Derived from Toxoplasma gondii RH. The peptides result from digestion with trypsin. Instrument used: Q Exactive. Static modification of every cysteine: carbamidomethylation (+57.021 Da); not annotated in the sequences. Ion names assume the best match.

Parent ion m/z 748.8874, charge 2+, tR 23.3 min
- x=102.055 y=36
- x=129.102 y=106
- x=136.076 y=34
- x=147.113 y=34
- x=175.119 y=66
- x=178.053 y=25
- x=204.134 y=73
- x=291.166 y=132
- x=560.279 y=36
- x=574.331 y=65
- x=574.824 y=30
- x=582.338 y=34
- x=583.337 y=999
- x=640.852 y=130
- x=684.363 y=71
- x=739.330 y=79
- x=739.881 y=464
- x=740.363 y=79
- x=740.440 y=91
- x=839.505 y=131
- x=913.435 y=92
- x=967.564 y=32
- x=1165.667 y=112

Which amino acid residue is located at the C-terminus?
K, that is, lysine.

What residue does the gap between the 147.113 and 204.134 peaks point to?
With a residue mass of 57.021, glycine (G) matches the gap of 57.021.

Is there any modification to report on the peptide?
No modifications to list.

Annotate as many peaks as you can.
a1 at 102.055, y1-H2O at 129.102, y1 at 147.113, y2 at 204.134, y3 at 291.166, y11-H2O²⁺ at 574.331, y11-NH3²⁺ at 574.824, internal PTQVR at 582.338, y11²⁺ at 583.337, y12²⁺ at 640.852, y13²⁺ at 684.363, b7-H2O at 739.330, precursor-H2O²⁺ at 739.881, y7 at 740.440, y8 at 839.505, b8 at 913.435, y9 at 967.564, y11 at 1165.667

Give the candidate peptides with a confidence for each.
ESDPTQVRPPVSGK (high, 99%)

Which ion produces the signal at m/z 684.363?
The signal at m/z 684.363 is annotated y13²⁺: the last 13 residues (SDPTQVRPPVSGK), charge 2+.